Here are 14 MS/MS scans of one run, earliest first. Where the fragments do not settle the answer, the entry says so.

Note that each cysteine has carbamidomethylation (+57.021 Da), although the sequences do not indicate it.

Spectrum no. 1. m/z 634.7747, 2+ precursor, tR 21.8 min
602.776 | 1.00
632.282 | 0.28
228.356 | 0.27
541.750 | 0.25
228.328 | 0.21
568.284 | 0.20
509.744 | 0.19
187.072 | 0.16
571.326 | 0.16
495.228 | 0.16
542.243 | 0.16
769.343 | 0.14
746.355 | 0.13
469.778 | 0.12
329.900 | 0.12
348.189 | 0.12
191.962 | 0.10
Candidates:
- GEGQQHHM(ox)GGSK: 90%
Modifications: oxidation on M8
Precursor mass error: -1.2 ppm
Taxon: Mus musculus
Observed mass: 1267.535 Da
Fragment ions: b2 187.072; y4 348.189; y5 495.228; y10-CH4SO^2 509.744; y10^2 541.750; y6-CH4SO 568.284; precursor-CH4SO^2 602.776; y6 632.282; y7 769.343

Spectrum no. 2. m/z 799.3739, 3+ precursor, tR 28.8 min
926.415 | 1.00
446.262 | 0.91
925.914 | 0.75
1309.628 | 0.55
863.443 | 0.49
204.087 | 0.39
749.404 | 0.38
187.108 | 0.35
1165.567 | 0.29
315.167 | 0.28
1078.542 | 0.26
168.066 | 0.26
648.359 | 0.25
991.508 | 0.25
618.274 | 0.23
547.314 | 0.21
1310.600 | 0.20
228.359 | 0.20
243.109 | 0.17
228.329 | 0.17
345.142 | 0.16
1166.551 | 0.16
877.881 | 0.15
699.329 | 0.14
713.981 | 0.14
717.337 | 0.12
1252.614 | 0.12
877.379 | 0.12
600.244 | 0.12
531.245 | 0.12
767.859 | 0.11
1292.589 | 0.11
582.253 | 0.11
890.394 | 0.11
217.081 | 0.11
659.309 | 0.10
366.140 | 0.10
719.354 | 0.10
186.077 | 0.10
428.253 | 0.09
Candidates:
- SVQTN(deam)SVQNQGSSSQNTTTPTTK: 95%
Modifications: deamidation on N5
Precursor mass error: -4.2 ppm
Taxon: Mus musculus
Observed mass: 2395.100 Da
Fragment ions: b2 187.108; TN(deam) internal 217.081; QN internal 243.109; b3 315.167; QTN(deam) internal 345.142; y4-H2O 428.253; y4 446.262; b5 531.245; y5 547.314; b6 618.274; y6 648.359; b7-H2O 699.329; b7 717.337; y14^2 719.354; y7 749.404; y15-NH3^2 767.859; y8 863.443; y9 991.508; y10 1078.542; y11 1165.567; y12 1252.614; y13-NH3 1292.589; y13 1309.628

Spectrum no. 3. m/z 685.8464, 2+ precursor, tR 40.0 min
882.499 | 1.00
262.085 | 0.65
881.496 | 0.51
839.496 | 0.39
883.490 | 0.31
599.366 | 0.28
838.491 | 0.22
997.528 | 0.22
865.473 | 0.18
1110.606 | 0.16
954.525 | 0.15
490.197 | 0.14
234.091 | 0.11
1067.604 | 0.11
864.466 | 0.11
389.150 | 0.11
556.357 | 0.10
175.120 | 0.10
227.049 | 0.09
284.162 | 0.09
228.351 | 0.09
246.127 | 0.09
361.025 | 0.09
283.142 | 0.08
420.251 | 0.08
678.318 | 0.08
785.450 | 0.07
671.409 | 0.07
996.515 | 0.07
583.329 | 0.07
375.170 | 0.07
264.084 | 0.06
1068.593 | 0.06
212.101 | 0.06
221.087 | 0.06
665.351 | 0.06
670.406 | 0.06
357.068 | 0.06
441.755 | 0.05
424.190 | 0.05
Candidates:
- TCLDPNAPGVK(carb)R: 85%
Modifications: carbamylation on K11
Precursor mass error: +0.7 ppm
Taxon: Mus musculus
Observed mass: 1369.678 Da
Fragment ions: y1 175.120; a2 234.091; b2 262.085; PNA internal 283.142; b3 375.170; CLD internal 389.150; b4 490.197; y5 599.366; y6 670.406; y8-NH3 864.466; y8 881.496; y9 996.515

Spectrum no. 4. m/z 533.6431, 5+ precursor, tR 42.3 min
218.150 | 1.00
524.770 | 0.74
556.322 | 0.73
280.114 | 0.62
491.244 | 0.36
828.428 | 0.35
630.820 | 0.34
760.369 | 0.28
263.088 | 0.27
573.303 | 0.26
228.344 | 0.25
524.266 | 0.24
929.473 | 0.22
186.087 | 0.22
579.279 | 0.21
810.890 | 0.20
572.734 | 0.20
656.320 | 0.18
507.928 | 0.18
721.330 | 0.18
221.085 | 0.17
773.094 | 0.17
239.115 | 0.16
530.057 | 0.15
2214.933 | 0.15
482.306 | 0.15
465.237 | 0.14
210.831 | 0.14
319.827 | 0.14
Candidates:
- CFDKFCANTCVDCRKPISADAK picked at isotope +1: 90%
Modifications: only the fixed ones
Taxon: Mus musculus
Observed mass: 2663.179 Da (M+1 peak)
Fragment ions: y2 218.150; a2 280.114; y5 491.244; b9^2 572.734; y10^2 573.303; y11^2 630.820; y13^2 760.369; y14^2 810.890

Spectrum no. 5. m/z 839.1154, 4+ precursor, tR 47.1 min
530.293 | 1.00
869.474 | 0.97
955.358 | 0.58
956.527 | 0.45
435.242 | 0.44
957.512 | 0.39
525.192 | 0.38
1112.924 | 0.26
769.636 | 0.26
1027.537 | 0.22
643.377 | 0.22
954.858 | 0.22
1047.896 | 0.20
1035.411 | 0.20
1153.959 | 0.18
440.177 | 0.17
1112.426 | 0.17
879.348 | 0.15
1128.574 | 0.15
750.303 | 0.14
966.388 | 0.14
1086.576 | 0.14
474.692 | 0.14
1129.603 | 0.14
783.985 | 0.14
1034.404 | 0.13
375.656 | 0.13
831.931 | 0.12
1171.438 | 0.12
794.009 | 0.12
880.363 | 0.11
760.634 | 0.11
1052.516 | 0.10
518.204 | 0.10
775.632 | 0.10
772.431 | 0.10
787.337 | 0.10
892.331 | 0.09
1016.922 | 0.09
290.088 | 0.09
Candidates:
- HEEEPQESSPGCHQM(ox)EWQTASPELPGTAGK picked at isotope +3: 75%
- HEEEPQESSP(ox)GCHQMEWQTASPELPGTAGK picked at isotope +3: 10%
Taxon: Mus musculus
Observed mass: 3352.432 Da (M+3 peak)
Fragment ions for the first candidate: b6^2 375.656; y9^2 435.242; b7^2 440.177; b8-H2O^2 474.692; b9-H2O^2 518.204; b4 525.192; y6 530.293; y7 643.377; b6 750.303; y8 772.431; y9 869.474; b7 879.348; b16^2 954.858; b16^2 iso1 955.358; b8 966.388; y11 1027.537; b9-H2O 1035.411; b17^2 1047.896; y12 1128.574

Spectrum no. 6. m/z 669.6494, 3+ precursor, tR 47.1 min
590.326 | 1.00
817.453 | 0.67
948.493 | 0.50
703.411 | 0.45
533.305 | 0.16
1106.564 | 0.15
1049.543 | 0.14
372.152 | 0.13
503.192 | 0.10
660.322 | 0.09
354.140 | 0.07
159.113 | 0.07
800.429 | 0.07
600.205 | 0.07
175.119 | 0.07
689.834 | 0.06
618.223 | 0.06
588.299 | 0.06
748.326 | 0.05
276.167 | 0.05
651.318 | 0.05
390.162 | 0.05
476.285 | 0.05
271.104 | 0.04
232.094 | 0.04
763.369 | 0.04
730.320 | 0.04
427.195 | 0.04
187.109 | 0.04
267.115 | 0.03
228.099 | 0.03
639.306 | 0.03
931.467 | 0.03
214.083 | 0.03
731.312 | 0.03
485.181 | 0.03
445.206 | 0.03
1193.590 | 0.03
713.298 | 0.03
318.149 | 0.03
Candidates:
- SVMYFTGNSDGSTIKENR picked at isotope +1: 90%
Modifications: none
Taxon: Mus musculus
Observed mass: 2005.926 Da (M+1 peak)
Fragment ions: a2 159.113; y1 175.119; b2 187.109; b3 318.149; y12^2 639.306; y13^2 689.834; y14^2 763.369

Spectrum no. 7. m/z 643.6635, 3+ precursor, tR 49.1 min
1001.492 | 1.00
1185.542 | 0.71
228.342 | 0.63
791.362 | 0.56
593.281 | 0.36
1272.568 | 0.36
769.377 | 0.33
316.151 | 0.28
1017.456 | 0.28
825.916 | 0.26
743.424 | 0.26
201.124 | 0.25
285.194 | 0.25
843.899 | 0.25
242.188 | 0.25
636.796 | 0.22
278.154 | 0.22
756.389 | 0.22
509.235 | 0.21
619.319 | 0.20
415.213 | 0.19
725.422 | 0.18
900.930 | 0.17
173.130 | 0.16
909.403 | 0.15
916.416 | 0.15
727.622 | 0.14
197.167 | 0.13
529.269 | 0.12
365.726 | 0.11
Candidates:
- KLSLDVSPATCHNNIMK picked at isotope +1: 99%
Modifications: only the fixed ones
Taxon: Mus musculus
Observed mass: 1927.969 Da (M+1 peak)
Fragment ions: LS-CO internal 173.130; LS internal 201.124; b2 242.188; y2 278.154; SLD internal 316.151; y8^2 509.235; y10^2 593.281; y5 619.319; y11^2 636.796; b7-H2O 725.422; b7 743.424; y6 756.389; b14^2 769.377; b15^2 825.916; y15^2 843.899; y7 916.416; y8 1017.456; y10 1185.542; y11 1272.568

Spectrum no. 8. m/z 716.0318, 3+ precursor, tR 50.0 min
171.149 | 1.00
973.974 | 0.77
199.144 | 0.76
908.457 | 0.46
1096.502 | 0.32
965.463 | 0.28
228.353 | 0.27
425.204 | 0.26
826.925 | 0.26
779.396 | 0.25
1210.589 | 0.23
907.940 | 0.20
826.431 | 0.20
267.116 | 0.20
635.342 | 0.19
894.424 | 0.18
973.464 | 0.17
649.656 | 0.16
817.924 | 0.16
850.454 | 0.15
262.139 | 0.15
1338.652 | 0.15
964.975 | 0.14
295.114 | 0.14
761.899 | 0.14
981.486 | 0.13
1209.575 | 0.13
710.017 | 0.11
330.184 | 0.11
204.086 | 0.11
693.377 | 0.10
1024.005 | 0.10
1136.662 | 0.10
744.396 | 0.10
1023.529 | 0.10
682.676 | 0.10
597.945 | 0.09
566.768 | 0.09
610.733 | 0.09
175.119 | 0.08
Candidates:
- VVMYEGKKIMADSGPIYDK picked at isotope +2: 99%
Modifications: none
Taxon: Mus musculus
Observed mass: 2145.074 Da (M+2 peak)
Fragment ions: a2 171.149; b2 199.144; y2 262.139; MY-CO internal 267.116; MY internal 295.114; b3 330.184; y3 425.204; y5 635.342; y14^2 761.899; y7 779.396; y15-NH3^2 817.924; y15^2 826.431; y15^2 iso1 826.925; y8 894.424; y16^2 907.940; y17-NH3^2 964.975; y9 965.463; y17^2 973.464; y10 1096.502; y11 1209.575; y11 iso1 1210.589

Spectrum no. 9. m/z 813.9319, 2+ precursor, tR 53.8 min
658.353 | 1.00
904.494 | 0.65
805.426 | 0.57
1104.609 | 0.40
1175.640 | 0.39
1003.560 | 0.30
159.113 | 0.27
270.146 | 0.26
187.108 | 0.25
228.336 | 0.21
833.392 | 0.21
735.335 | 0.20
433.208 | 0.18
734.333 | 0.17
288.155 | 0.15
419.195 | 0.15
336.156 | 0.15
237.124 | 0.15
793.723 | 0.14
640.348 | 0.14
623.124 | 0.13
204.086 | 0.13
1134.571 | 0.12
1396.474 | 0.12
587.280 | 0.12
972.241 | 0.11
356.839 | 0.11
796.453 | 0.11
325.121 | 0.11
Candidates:
- SVTYATVVFPGGDKGK picked at isotope +1: 99%
Modifications: none
Taxon: Mus musculus
Observed mass: 1625.849 Da (M+1 peak)
Fragment ions: a2 159.113; b2 187.108; b3-H2O 270.146; b3 288.155; TYA internal 336.156; b4-H2O 433.208; y7-H2O 640.348; y7 658.353; y8 805.426; y9 904.494; y10 1003.560; y11 1104.609; y12 1175.640

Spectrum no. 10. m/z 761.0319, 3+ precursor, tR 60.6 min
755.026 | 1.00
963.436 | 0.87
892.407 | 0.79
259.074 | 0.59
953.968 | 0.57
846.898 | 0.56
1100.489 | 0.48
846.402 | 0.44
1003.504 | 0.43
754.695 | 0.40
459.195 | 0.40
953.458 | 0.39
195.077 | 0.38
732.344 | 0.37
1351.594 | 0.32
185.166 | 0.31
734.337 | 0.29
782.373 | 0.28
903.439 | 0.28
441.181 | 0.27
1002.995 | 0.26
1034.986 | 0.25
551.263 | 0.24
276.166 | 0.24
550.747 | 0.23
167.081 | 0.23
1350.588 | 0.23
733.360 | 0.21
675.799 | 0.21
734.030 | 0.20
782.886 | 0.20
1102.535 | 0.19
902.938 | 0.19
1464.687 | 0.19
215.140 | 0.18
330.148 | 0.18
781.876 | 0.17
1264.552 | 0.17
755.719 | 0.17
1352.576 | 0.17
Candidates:
- QM(ox)VTLEVLSYHASAAEEETR picked at isotope +1: 98%
Modifications: oxidation on M2
Taxon: Mus musculus
Observed mass: 2280.074 Da (M+1 peak)
Fragment ions: TL internal 215.140; b2-NH3 259.074; y2 276.166; b4-NH3 459.195; y10^2 550.747; y12^2 675.799; y13^2 732.344; y6 734.337; precursor-H2O^3 754.695; precursor-NH3^3 755.026; y14^2 781.876; y14^2 iso1 782.373; y15^2 846.402; y15^2 iso1 846.898; y8 892.407; y16^2 902.938; y16^2 iso1 903.439; y17^2 953.458; y17^2 iso1 953.968; y9 963.436; y18^2 1002.995; y18^2 iso1 1003.504; y10 1100.489; y12 1350.588; y12 iso1 1351.594

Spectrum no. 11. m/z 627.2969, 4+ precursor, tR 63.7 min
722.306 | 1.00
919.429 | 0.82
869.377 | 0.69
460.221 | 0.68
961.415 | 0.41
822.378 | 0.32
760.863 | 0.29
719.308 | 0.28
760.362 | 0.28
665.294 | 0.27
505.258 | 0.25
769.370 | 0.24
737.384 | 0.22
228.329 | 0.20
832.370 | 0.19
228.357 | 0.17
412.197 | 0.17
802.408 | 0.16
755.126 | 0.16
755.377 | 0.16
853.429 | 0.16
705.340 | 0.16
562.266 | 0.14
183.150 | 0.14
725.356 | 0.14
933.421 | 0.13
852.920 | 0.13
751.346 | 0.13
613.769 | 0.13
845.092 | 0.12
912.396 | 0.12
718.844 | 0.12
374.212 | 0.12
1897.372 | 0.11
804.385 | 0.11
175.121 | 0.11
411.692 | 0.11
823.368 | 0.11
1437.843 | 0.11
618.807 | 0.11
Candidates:
- SGGFRDYEKDAPITVFGCMQAR picked at isotope +1: 90%
Modifications: only the fixed ones
Taxon: Mus musculus
Observed mass: 2505.158 Da (M+1 peak)
Fragment ions: y1 175.121; y3 374.212; b5 505.258; b11^2 613.769; y5 665.294; b13^2 718.844; y6 722.306; b14-H2O^2 760.362; b14-NH3^2 760.863; b14^2 769.370; y15-H2O^2 852.920; y15-H2O^2 iso1 853.429; y7 869.377; b8 912.396

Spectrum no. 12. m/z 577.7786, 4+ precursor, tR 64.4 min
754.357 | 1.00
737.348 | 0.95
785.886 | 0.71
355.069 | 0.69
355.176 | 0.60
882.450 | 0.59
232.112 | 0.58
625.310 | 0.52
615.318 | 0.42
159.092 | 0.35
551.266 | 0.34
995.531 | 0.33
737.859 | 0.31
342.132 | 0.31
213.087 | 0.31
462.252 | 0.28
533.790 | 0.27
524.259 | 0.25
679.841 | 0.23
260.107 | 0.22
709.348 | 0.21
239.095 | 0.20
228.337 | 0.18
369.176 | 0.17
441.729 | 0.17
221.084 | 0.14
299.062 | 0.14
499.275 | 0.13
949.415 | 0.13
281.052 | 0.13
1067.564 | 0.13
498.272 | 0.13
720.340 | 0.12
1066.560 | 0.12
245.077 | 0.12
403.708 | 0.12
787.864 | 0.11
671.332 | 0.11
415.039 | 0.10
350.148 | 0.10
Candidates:
- CVKYWPDEYALKEYGVMR picked at isotope +1: 99%
Modifications: only the fixed ones
Taxon: Mus musculus
Observed mass: 2307.085 Da (M+1 peak)
Fragment ions: W immonium 159.092; PD internal 213.087; a2 232.112; DE internal 245.077; b2 260.107; PDE internal 342.132; YW internal 350.148; b5^2 369.176; y7^2 441.729; y4 462.252; y8^2 498.272; y13^3 524.259; y9^2 533.790; b4 551.266; y10^2 615.318; y5 625.310; y11-NH3^2 671.332; y11^2 679.841; a5 709.348; b5 737.348; y6 754.357; y13^2 785.886; y7 882.450; b7 949.415; y8 995.531; y9 1066.560; y9 iso1 1067.564

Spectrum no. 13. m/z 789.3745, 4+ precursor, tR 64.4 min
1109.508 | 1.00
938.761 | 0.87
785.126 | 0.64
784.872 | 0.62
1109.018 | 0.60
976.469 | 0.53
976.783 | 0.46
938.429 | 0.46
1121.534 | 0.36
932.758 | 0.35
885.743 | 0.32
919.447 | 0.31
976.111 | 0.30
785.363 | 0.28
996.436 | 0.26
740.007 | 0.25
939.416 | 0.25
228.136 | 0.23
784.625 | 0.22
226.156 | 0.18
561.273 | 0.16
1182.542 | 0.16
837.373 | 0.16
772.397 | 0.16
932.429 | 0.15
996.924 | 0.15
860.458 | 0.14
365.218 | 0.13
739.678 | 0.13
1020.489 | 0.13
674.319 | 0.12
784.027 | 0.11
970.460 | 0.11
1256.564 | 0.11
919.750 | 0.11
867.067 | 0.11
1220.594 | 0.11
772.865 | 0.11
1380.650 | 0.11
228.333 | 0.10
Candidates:
- QVIGTGSFFPKGEDFYCVTCHETKFAK picked at isotope +1: 90%
Modifications: only the fixed ones
Taxon: Mus musculus
Observed mass: 3153.469 Da (M+1 peak)
Fragment ions: PK internal 226.156; b2 228.136; y3 365.218; y9^2 561.273; y18^3 739.678; y18^3 iso1 740.007; b8-H2O 772.397; precursor-H2O^4 784.625; precursor-NH3^4 784.872; precursor-NH3^4 iso1 785.126; y13-NH3^2 837.373; y7 860.458; y22^3 885.743; y24^3 938.429; y24^3 iso1 938.761; y25^3 976.111; y16^2 996.436; y8 1020.489; y18^2 1109.018; y9 1121.534; y19^2 1182.542; y10 1220.594; y11 1380.650

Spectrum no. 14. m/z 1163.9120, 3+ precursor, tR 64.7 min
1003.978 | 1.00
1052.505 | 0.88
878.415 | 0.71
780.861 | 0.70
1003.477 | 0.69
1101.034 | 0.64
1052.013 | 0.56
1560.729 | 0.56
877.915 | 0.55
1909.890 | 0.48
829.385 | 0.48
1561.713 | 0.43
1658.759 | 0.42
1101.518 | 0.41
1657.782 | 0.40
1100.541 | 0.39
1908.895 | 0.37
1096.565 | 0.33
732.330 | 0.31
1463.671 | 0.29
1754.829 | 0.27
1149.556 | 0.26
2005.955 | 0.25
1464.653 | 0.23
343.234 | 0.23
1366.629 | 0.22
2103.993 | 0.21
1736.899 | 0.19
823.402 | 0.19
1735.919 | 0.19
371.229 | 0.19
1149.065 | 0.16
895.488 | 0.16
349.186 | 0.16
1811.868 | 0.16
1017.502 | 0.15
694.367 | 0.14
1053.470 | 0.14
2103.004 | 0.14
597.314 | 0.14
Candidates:
- LSGLPSGPSVGSGPPPPPPGPPPPPISTSSGSDDSASR: 90%
Modifications: none
Precursor mass error: +2.4 ppm
Taxon: Mus musculus
Observed mass: 3488.714 Da
Fragment ions: a4 343.234; GPPP internal 349.186; b4 371.229; y15^2 732.330; y16^2 780.861; y17^2 829.385; y18^2 877.915; y18^2 iso1 878.415; b10 895.488; y21^2 1003.477; y21^2 iso1 1003.978; y22^2 1052.013; b13 1096.565; y23^2 1100.541; y23^2 iso1 1101.034; y24^2 1149.065; y14 1366.629; y15 1463.671; y16 1560.729; y17 1657.782; b20 1735.919; y18 1754.829; y19 1811.868; y20 1908.895; y20 iso1 1909.890; y21 2005.955; y22 2103.004; y22 iso1 2103.993

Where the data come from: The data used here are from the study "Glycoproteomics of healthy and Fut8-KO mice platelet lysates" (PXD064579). Taxon: Mus musculus. The study checks by N-glycoproteomics whether knocking out Fut8, the enzyme that adds core fucose, removes core fucosylation from mouse platelet proteins. Platelet lysates from healthy wild-type mice (n = 3) and Fut8 knockout mice (n = 3) were compared. Sample conditions: material: platelet lysate; extract: HILIC glycopeptide enrichment of tryptic peptides. Proteolysis: trypsin. Acquisition details: instrument Orbitrap Exploris 480, fragmentation HCD.